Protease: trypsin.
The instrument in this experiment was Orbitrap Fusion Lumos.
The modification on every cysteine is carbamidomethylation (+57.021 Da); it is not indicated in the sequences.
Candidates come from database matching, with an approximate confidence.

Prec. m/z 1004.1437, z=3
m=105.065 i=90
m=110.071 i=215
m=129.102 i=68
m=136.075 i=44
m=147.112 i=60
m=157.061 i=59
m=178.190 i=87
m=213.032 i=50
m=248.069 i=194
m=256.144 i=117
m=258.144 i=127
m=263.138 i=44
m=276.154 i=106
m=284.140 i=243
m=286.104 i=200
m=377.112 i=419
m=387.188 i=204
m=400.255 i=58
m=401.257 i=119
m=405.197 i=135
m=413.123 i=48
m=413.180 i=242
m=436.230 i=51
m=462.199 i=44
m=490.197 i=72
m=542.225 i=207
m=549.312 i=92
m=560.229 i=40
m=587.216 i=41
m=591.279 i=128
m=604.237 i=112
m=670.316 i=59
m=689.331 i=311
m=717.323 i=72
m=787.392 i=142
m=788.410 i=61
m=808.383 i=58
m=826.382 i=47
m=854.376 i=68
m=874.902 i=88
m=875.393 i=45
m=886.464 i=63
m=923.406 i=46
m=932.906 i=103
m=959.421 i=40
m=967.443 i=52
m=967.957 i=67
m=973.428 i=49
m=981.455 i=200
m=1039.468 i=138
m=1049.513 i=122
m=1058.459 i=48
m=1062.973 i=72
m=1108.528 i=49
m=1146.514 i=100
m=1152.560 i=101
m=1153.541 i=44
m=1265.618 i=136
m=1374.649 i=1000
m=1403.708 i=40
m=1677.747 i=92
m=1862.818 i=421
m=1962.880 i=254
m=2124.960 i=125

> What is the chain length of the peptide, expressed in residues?
Residues: 25.

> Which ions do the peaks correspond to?
147.112: y1 +K, 276.154: y2 +E, 405.197: y3 +E, 591.279: y4 +W, 787.392: y6 +VP, 886.464: y7 +V, 1049.513: y8 +Y, 248.069: b2 +SC, 377.112: b3 +E, 490.197: b4 +I, 604.237: b5 +N, 717.323: b6 +I, 854.376: b7 +H, 1039.468: b9 +GQ, 1152.560: b10 +I, 1265.618: b11 +L, 1677.747: b14 +HCD, 874.902: b15(2+) +A, 1862.818: b16 +N, 981.455: b17(2+) +V, 2124.960: b18 +Y, 1062.973: b18(2+), 129.102: y1-H2O, 258.144: y2-H2O, 387.188: y3-H2O, 670.316: y5-H2O, 587.216: b5-NH3, 923.406: b16-NH3(2+), 1153.541: b20-NH3(2+), 462.199: a4, 689.331: a6, 826.382: a7, 256.144: internal-PW-CO, 263.138: internal-VY, 284.140: internal-PW, 413.123: internal-HCD, 413.180: internal-PWE, 436.230: internal-IHGQ, 542.225: internal-PWEE, 110.071: Imm-H, 136.075: Imm-Y

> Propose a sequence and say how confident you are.
SCEINIHGQILHCDANVYVVPWEEK, 99%

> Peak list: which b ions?
b2, b3, b4, b5, b6, b7, b9, b10, b11, b14, b15, b16, b17 and b18.

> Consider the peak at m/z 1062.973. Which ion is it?
The m/z 1062.973 peak is b18(2+), meaning the first 18 residues (SCEINIHGQILHCDANVY), charge 2+.